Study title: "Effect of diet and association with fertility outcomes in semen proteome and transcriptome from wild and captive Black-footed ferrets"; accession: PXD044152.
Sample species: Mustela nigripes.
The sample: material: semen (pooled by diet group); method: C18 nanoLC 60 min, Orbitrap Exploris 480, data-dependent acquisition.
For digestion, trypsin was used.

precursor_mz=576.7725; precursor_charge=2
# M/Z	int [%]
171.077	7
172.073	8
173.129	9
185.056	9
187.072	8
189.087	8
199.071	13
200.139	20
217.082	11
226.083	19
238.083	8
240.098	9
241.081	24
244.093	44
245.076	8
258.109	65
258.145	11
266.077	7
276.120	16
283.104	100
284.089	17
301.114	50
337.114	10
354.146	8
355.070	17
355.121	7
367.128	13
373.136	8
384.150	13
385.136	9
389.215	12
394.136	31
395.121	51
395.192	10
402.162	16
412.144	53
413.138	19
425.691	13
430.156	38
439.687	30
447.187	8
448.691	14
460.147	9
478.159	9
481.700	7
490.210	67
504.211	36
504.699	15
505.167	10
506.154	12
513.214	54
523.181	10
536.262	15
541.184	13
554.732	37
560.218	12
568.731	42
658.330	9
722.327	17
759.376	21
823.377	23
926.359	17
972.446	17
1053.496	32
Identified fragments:
m/z 823.377: y6+
m/z 759.376: y6-CH4SO+
m/z 722.327: y5+
m/z 199.071: b2-H2O+
m/z 389.215: y3+
m/z 258.145: y2-NH3+
m/z 217.082: b2+
m/z 658.330: y5-CH4SO+
m/z 189.087: a2+
Potential peptides:
* ESLTM(ox)WNQK [90%]
Mods: oxidation on M5
Elemental formula: C49H77N13O17S
Precursor error: +2.0 ppm
Bonds covered: 4 of 8
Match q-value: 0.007
Source protein: A-kinase anchor protein 4 (AKAP4, A0A8U0MUB6)
Protein positions: 494-502